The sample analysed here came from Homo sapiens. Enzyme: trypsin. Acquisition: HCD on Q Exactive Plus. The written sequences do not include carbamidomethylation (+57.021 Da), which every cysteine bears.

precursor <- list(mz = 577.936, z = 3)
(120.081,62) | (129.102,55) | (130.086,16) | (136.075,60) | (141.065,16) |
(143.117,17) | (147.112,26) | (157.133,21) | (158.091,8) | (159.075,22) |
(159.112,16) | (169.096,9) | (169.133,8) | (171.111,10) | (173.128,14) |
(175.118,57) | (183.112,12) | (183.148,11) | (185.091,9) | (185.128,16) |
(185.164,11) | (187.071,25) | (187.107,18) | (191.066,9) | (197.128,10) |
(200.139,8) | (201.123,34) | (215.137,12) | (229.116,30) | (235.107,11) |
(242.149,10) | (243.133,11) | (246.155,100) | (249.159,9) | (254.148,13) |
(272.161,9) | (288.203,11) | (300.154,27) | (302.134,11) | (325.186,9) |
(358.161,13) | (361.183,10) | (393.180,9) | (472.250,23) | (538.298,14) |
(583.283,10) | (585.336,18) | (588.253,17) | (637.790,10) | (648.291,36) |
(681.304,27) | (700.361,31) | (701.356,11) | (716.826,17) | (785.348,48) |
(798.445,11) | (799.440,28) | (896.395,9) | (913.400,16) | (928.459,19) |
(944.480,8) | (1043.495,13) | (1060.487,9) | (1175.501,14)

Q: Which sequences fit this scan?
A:
1. ADLASVDFQHASEDAR [0.99]

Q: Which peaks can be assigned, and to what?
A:
120.081,F immonium
157.133,internal-LA-28
158.091,y1-17
159.075,a2
159.112,internal-SV-28
169.096,internal-SV-18
175.118,y1
185.128,internal-LA
187.071,b2
187.107,internal-SV
201.123,internal-DL-28
229.116,internal-DL
246.155,y2
272.161,a3
300.154,b3
302.134,internal-SVD
361.183,y3
393.180,y7^2
588.253,y10^2
637.790,y11^2
648.291,y6
681.304,y12^2
716.826,y13^2
785.348,y7
896.395,y8-17
913.400,y8
1060.487,y9
1175.501,y10

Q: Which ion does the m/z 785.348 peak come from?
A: That's y7 at m/z 785.348, in other words the last 7 residues (HASEDAR), charge 1+.

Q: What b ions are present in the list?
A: b2 and b3.

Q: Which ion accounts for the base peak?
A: The peak at m/z 246.155 is assigned to y2, which represents the last 2 residues (AR), charge 1+.